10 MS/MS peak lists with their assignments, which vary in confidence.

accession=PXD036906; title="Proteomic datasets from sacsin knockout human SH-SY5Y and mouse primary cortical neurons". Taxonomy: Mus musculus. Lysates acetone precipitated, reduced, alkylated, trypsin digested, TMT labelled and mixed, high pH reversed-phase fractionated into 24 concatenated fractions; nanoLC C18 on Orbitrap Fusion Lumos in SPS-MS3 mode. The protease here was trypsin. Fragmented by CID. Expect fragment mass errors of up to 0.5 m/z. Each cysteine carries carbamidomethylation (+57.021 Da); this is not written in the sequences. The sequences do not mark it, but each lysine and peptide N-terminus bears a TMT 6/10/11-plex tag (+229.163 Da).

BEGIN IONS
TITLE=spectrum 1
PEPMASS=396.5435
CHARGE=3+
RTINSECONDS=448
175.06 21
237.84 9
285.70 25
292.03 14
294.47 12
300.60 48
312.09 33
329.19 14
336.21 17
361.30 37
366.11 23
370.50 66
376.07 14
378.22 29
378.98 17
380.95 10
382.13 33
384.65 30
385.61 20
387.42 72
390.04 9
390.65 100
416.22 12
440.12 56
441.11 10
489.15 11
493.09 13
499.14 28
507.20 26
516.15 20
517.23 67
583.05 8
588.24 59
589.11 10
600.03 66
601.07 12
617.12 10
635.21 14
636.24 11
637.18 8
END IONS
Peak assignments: 175.06 y1 +R; 312.09 y2 +H; 440.12 y3 +Q; 600.03 y4 +C; 300.60 y4(2+); 336.21 y5(2+) +A; 329.19 b1 +V; 416.22 b2 +S; 517.23 b3 +T; 588.24 b4 +A; 507.20 b7(2+) +CQH; 285.70 b4-H2O(2+); 489.15 a3; 390.65 prec-H2O(3+); 441.11 y3 isotope; 589.11 b4 isotope; 601.07 y4 isotope
First choice: VSTACQHR
Confidence in the match: secure, 99%
Modified residues: only the fixed ones | Formula: C45[13C]4H83N16[15N]O15S | Calculated monoisotopic mass: 1186.6080 Da | Precursor error: +0.6 ppm | Share of listed intensity explained: 54% | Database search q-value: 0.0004 | Species: Mus musculus

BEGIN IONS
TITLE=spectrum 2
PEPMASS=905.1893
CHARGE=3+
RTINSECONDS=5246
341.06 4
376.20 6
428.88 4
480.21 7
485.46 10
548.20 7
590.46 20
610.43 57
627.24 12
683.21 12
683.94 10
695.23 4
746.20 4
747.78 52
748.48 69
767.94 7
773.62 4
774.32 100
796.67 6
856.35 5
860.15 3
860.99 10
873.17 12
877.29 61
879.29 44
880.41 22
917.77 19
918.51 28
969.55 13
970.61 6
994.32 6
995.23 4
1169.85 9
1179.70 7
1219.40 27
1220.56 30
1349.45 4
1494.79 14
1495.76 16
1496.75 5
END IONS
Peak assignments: 376.20 y1 +K; 548.20 y3 +GD; 695.23 y4 +F; 879.29 y6 +PS; 994.32 y7 +D; 1219.40 y9 +PQ; 610.43 y9(2+); 767.94 y11(2+) +WE; 873.17 y13(2+) +PI; 856.35 b4; 428.88 b4(2+); 969.55 b5 +L; 485.46 b5(2+); 1179.70 b7 +PI; 590.46 b7(2+); 683.21 b8(2+) +W; 1494.79 b9 +E; 747.78 b9(2+); 796.67 b10(2+) +P; 860.99 b11(2+) +Q; 918.51 b12(2+) +D; 1169.85 b17(2+); 627.24 b2-NH3; 880.41 y6 isotope; 970.61 b5 isotope; 995.23 y7 isotope
First choice: KGVILPIWEPQDPSFGDK
Confidence in the match: secure, 99%
Modified residues: only the fixed ones | Formula: C119[13C]12H204N25[15N]3O33 | Calculated monoisotopic mass: 2712.5459 Da | Precursor error: +0.1 ppm | Share of listed intensity explained: 55% | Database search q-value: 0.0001

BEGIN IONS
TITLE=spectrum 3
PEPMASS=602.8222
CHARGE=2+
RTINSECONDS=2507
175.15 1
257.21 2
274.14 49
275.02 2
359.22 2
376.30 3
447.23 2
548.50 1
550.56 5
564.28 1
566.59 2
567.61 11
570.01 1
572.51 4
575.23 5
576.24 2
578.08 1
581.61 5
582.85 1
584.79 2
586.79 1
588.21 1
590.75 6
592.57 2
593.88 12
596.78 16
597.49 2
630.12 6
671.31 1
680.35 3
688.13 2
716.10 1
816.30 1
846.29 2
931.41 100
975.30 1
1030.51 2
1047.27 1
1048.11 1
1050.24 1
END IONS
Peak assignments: 274.14 y2 +VR; 846.29 y7; 359.22 b1 +E; 575.23 b3 +SE; 931.41 b6 +LQD; 1030.51 b7 +V; 593.88 prec-H2O(2+); 576.24 b3 isotope
First choice: ESELQDVR
Confidence in the match: secure, 99%
Modified residues: only the fixed ones | Formula: C47[13C]4H86N13[15N]O19 | Calculated monoisotopic mass: 1203.6298 Da | Precursor error: +0.0 ppm | Share of listed intensity explained: 66% | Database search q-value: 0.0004 | Species: Mus musculus

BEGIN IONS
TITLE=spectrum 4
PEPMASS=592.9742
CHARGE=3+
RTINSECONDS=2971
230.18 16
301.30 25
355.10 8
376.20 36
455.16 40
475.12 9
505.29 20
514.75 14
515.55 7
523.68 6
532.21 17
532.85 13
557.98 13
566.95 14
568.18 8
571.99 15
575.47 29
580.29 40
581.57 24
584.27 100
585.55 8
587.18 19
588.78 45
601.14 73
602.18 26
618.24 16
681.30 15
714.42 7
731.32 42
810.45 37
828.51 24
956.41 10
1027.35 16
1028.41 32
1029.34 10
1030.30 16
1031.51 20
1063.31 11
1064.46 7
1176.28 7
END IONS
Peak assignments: 601.14 y5; 301.30 y5(2+); 714.42 y6 +L; 828.51 y7 +N; 475.12 b6(2+); 1063.31 b7 +N; 532.21 b7(2+); 588.78 b8(2+) +L; 681.30 b10(2+) +PS; 584.27 y5-NH3; 587.18 prec-H2O(3+); 602.18 y5 isotope; 1064.46 b7 isotope
First choice: LFESNENLPSNQR
Confidence in the match: probable, 90%
Modified residues: only the fixed ones | Formula: C73[13C]4H122N21[15N]O26 | Calculated monoisotopic mass: 1775.9005 Da | Precursor error: +0.1 ppm | Share of listed intensity explained: 42% | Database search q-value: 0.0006 | Species: Mus musculus

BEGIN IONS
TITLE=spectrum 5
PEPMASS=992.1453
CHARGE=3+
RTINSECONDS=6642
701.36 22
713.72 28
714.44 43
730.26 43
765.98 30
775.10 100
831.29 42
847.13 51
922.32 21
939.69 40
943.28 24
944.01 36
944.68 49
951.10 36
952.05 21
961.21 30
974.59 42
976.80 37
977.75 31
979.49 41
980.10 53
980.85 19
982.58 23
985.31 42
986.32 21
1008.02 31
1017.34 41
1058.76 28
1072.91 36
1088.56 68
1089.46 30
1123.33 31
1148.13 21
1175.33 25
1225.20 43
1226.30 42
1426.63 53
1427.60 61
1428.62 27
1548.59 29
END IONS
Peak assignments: 730.26 y6; 831.29 y7 +T; 1017.34 y8 +W; 1088.56 y9 +A; 1426.63 y12 +PLQ; 713.72 y12(2+); 985.31 b6; 1548.59 b11; 775.10 b11(2+); 944.01 b14(2+) +PLQ; 979.49 b15(2+) +A; 1072.91 b16(2+) +W; 1123.33 b17(2+) +T; 1225.20 b19(2+) +GF; 701.36 b10-H2O(2+); 765.98 b11-H2O(2+); 986.32 b6 isotope; 1089.46 y9 isotope
First choice: DHQDFLPYSSEPLQAWTGFYTSR
Confidence in the match: probable, 90%
Modified residues: only the fixed ones | Formula: C134[13C]4H193N32[15N]O41 | Calculated monoisotopic mass: 2973.4136 Da | Precursor error: +0.1 ppm | Share of listed intensity explained: 49% | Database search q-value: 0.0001 | Species: Mus musculus

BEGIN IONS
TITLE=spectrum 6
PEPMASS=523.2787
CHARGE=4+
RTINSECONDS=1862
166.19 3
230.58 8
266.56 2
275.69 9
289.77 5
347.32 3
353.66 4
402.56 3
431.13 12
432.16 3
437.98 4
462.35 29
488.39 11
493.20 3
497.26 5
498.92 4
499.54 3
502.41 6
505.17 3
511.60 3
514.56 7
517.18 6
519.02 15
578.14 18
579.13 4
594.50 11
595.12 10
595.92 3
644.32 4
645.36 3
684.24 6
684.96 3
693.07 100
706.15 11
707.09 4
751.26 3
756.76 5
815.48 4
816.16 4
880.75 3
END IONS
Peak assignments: 230.58 y3(2+) +ERR; 594.50 y9(2+); 644.32 y10(2+) +V; 693.07 y11(2+) +P; 462.35 y11(3+); 756.76 y12(2+) +Q; 431.13 b2 +NS; 578.14 b3 +F; 706.15 b4 +Q; 751.26 b11(2+); 519.02 prec-H2O(4+); 432.16 b2 isotope; 579.13 b3 isotope; 707.09 b4 isotope
First choice: NSFQPVNSLREEERR
Confidence in the match: secure, 99%
Modified residues: only the fixed ones | Formula: C85[13C]4H145N28[15N]O29 | Calculated monoisotopic mass: 2089.0868 Da | Precursor error: -0.5 ppm | Share of listed intensity explained: 65% | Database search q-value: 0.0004 | Species: Mus musculus

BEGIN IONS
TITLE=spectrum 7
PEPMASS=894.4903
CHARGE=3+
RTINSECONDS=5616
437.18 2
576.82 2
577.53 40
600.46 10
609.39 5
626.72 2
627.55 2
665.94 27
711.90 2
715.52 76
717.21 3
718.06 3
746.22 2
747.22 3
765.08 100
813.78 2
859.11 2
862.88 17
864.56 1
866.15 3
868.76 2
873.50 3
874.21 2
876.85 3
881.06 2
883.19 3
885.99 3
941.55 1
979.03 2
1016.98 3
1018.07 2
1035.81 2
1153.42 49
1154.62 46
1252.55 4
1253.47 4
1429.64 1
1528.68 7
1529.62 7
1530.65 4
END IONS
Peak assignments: 717.21 y7; 1153.42 y11; 577.53 y11(2+); 1252.55 y12 +V; 626.72 y12(2+); 665.94 b10(2+); 1429.64 b11 +V; 715.52 b11(2+); 1528.68 b12 +V; 765.08 b12(2+); 600.46 b9-H2O(2+); 1253.47 y12 isotope; 1529.62 b12 isotope
First choice: TDSDQQISILVVPPLEPGTTSVR
Confidence in the match: uncertain, 60%

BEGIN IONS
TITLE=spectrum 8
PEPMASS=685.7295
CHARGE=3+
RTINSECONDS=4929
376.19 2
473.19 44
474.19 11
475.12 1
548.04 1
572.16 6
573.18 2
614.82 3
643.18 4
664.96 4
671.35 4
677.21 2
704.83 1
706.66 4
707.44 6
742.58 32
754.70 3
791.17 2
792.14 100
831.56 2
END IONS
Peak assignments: 473.19 y2 +PK; 572.16 y3 +V; 706.66 b12(2+); 742.58 b13(2+) +A; 792.14 b14(2+) +V; 474.19 y2 isotope; 573.18 y3 isotope
First choice: VGLEAIELDDGAAVPK
Confidence in the match: probable, 90%
Modified residues: only the fixed ones | Formula: C86[13C]8H157N19[15N]2O29 | Calculated monoisotopic mass: 2054.1665 Da | Precursor error: +0.1 ppm | Share of listed intensity explained: 85% | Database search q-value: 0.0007 | Species: Mus musculus

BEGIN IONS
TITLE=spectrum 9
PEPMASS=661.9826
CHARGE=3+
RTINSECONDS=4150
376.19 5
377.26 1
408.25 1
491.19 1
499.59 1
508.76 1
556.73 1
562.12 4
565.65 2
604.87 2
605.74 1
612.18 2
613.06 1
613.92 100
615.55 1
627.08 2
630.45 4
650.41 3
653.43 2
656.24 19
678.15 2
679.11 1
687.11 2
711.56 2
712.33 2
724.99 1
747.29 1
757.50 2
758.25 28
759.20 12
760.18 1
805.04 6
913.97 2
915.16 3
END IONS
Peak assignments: 612.18 y4; 653.43 y10(2+); 565.65 b8(2+); 630.45 b9(2+) +E; 656.24 prec-H2O(3+)
First choice: FGPFHSNNEIYCNR
Confidence in the match: secure, 99%
Modified residues: only the fixed ones | Formula: C85[13C]4H127N24[15N]O25S | Calculated monoisotopic mass: 1982.9260 Da | Precursor error: -0.0 ppm | Share of listed intensity explained: 13% | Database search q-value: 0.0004 | Species: Mus musculus

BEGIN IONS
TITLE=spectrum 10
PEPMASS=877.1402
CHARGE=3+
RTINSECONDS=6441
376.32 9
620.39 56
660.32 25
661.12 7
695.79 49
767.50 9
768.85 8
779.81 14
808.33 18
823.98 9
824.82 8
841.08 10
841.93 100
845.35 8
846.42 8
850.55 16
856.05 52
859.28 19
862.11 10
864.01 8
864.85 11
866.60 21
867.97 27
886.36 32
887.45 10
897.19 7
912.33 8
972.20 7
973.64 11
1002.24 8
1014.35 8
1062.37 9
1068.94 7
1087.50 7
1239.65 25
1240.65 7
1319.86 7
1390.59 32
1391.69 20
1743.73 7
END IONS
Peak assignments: 376.32 y1 +K; 886.36 y6; 1014.35 y7 +Q; 1239.65 y10 +PGA; 620.39 y10(2+); 841.08 y14(2+); 1062.37 b7; 1319.86 b9 +QE; 660.32 b9(2+); 1390.59 b10 +A; 695.79 b10(2+); 808.33 b13(2+) +PGA; 1743.73 b14 +Q; 867.97 y15-NH3(2+) or y15-H2O(2+); 912.33 b15-H2O(2+) or b15-NH3(2+); 887.45 y6 isotope; 1240.65 y10 isotope; 1391.69 b10 isotope
First choice: LFVCEALQEAPGAQPQAVDK
Confidence in the match: probable, 90%
Modified residues: only the fixed ones | Formula: C111[13C]8H191N27[15N]2O35S | Calculated monoisotopic mass: 2628.3987 Da | Precursor error: +0.0 ppm | Share of listed intensity explained: 50% | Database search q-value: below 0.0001 | Species: Mus musculus